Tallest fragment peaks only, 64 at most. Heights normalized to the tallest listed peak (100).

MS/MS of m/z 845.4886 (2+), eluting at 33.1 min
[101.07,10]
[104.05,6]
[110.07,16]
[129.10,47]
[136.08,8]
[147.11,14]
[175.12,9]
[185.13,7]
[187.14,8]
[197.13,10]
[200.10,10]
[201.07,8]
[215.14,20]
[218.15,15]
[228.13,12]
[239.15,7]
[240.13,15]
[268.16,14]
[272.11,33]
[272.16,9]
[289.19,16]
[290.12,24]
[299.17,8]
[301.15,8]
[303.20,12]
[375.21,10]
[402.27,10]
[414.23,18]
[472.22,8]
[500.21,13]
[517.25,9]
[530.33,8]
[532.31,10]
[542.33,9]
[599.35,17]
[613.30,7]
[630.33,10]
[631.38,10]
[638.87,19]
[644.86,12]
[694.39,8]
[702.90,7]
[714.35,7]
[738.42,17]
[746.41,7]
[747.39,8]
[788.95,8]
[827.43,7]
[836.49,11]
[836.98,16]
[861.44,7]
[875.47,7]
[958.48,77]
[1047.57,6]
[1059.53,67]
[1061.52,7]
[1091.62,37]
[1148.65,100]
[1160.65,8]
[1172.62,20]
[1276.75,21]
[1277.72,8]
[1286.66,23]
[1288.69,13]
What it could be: {"LTAQKGPGFFLQIAAK": "confident"}
Calculated monoisotopic mass: 1688.9614 Da
Explained intensity: 53%
Cleavages seen: 12 of 15
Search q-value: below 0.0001
Protein match: starch synthase (Amuc_1869, B2UN72)
Residues: 265-280
Taxon: Akkermansia muciniphila
Order not fixed by the main ion series: P7-F10
Peak assignments: 1148.65 (y11); 129.10 (y1-H2O); 1091.62 (y10); 1276.75 (y12); 215.14 (b2); 638.87 (y12 2+); 414.23 (b4); 599.35 (b6); 738.42 (y14 2+); 289.19 (y3); 836.98 (prec-NH3 2+); 218.15 (y2); 268.16 (b3-H2O); 147.11 (y1); 1288.69 (b12); 644.86 (b12 2+); 836.49 (prec-H2O 2+); 197.13 (b2-H2O); 101.07 (Q immonium); 402.27 (y4); 200.10 (int(AQ)); 272.16 (y3-NH3); 542.33 (b5); 301.15 (int(TAQ)); 694.39 (y13-NH3 2+); 1160.65 (b11); 187.14 (a2); 530.33 (y5); 788.95 (y15 2+); 702.90 (y13 2+); 185.13 (int(IA)); 1047.57 (b10)

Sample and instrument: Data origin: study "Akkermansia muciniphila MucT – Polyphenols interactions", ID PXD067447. This one is from Akkermansia muciniphila ATCC BAA-835. Recorded for this sample: strain: MucT (ATCC BAA-835); material: cells; medium: basal medium; treatment: vehicle control; time: 21 h. The proteins underwent trypsin digestion. MS/MS on Orbitrap Exploris 480, fragmentation by HCD.